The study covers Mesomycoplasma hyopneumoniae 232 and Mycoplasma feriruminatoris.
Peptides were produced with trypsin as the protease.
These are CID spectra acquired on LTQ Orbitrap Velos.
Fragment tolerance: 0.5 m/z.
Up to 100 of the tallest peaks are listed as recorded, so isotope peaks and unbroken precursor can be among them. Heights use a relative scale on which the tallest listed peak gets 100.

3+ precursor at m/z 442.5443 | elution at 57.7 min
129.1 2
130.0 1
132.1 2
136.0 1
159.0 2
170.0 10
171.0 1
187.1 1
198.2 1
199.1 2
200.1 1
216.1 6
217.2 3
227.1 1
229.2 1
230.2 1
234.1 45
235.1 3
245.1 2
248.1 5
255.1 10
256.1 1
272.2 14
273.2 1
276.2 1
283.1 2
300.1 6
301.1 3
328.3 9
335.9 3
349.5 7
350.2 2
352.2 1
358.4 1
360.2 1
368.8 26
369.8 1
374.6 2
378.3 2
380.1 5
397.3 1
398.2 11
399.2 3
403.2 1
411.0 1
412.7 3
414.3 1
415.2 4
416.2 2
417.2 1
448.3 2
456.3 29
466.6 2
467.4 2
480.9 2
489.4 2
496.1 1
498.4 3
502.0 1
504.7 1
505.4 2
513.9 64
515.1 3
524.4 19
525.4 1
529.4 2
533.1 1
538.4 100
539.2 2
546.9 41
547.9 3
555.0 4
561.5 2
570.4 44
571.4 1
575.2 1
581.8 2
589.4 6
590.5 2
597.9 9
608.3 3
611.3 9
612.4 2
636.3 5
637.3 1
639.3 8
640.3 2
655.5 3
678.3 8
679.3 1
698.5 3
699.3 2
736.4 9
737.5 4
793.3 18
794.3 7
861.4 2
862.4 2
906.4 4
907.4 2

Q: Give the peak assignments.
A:
y2 +SK	234.1
y5 +YVD	611.3
y7++ +YH	456.3
y8++ +D	513.9
y9++ +I	570.4
b2 +WI	300.1
b3 +D	415.2
b7++	489.4
b8++ +D	546.9
y1-H2O	129.1
a2	272.2
b3 M+1	416.2
y5 M+1	612.4

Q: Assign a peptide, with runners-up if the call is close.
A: WIDYHYVDSK
Certainty: confident

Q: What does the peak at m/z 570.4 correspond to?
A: At m/z 570.4: y9++, corresponding to the last 9 residues (IDYHYVDSK), charge 2+.

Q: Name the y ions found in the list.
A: y2, y5, y7, y8 and y9.

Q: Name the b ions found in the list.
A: b2, b3, b7 and b8.

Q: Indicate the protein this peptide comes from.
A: Oligopeptidase F (pepF, Q600D5, Mesomycoplasma hyopneumoniae), residues 346 to 355.